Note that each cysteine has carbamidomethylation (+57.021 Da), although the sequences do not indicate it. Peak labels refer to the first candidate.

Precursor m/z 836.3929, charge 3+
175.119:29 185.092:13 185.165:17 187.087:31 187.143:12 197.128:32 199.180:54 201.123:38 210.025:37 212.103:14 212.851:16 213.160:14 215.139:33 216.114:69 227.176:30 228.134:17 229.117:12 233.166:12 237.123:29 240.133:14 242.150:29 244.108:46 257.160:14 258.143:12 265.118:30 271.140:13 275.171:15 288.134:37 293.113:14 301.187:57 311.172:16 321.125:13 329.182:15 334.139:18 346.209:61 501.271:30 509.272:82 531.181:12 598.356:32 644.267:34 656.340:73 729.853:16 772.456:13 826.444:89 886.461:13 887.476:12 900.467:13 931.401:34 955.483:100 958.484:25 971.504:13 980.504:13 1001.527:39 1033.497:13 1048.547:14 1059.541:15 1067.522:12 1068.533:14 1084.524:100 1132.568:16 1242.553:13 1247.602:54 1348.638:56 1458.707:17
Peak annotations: 275.171 (y2); 346.209 (y3); 509.272 (y4); 656.340 (y5); 826.444 (y7); 955.483 (y8); 1084.524 (y9); 1247.602 (y10); 1348.638 (y11); 244.108 (b2); 531.181 (b5); 644.267 (b6); 931.401 (b8); 257.160 (y2-18); 258.143 (y2-17); 329.182 (y3-17); 1458.707 (y12-18); 729.853 (y12-18^2+); 1242.553 (b11-17); 216.114 (a2); 187.143 (internal IT-28); 197.128 (internal IT-18); 201.123 (internal DI-28); 215.139 (internal IT); 228.134 (internal VQ); 229.117 (internal DI); 237.123 (internal TY-28); 265.118 (internal TY); 288.134 (internal TW); 293.113 (internal YE)
Sequence: GWGDDITWVQTYEEGLFYAQK as its M+1 isotope
Est. probability: 90%
Elemental formula: C117H160N26O36 | Explained intensity: 62% | From protein: Anterior gradient protein 3 (AGR3, Q8TD06) | Protein positions: 37-57 | Species: Homo sapiens

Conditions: This sample is of Homo sapiens origin. Sample conditions: material: lung tissue; clinical group: lung adenocarcinoma tumor; method: nanoLC-MS/MS, Q Exactive Plus, data-dependent, label-free. Cleaved with trypsin. Fragmentation method: HCD.